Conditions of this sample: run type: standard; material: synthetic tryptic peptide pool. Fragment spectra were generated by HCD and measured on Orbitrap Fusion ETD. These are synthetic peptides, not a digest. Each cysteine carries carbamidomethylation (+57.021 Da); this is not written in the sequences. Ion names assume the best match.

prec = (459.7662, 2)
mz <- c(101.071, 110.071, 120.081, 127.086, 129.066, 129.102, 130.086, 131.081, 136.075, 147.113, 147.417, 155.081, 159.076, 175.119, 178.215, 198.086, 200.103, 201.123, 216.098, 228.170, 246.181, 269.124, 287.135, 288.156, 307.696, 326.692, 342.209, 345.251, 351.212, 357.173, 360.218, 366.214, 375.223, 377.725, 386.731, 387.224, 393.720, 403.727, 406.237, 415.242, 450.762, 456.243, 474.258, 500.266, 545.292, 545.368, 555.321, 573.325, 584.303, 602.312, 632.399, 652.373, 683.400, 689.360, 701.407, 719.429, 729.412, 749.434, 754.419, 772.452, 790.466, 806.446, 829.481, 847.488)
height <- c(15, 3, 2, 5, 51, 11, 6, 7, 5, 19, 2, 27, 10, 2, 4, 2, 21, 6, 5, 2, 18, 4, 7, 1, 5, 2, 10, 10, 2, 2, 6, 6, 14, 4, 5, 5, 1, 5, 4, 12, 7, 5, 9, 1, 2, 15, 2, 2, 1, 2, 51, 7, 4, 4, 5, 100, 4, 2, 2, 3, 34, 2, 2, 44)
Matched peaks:
y1 147.113
y2 246.181
y3 345.251
y5 545.368
y6 632.399
y7 719.429
y7 2+ 360.218
y8 790.466
y9 847.488
b2 129.066
b3 200.103
b4 287.135
y1-H2O 129.102
y1-NH3 130.086
y2-H2O 228.170
y6-H2O 2+ 307.696
y7-H2O 2+ 351.212
y8-H2O 772.452
y8-H2O 2+ 386.731
y8-NH3 2+ 387.224
y9-H2O 829.481
y9-H2O 2+ 415.242
b4-H2O 269.124
a2 101.071
precursor-H2O 2+ 450.762
int AS-CO 131.081
int AS 159.076
int GAS-H2O 198.086
int SL 201.123
int GAS 216.098
int SSL 288.156
Candidate: AGASSSLVVK
Estimated confidence: very high
Runners-up: -
Modifications: none | Calculated mass: 917.5182 Da | Precursor error: -0.4 ppm | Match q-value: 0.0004 | Precursor neutral mass: 917.518 Da | Specificity: one end was not made by the enzyme